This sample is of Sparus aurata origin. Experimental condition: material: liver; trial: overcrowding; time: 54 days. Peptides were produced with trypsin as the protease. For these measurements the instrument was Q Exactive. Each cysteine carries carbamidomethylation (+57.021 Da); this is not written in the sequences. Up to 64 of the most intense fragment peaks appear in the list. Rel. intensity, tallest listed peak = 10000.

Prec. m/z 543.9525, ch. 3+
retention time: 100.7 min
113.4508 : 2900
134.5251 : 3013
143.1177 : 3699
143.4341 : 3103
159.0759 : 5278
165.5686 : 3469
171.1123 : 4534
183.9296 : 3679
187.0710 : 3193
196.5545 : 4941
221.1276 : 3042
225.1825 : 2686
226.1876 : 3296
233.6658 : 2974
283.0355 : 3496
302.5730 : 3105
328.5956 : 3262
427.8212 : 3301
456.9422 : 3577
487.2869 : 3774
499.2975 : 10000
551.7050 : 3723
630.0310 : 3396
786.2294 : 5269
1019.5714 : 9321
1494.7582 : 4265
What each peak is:
499.30: y4
1019.57: y8
187.07: b2
159.08: a2
Top candidate: DASSIHYLMLPQVR, probability 0.60 or something unlisted, probability 0.40
Neutral mass: 1628.836 Da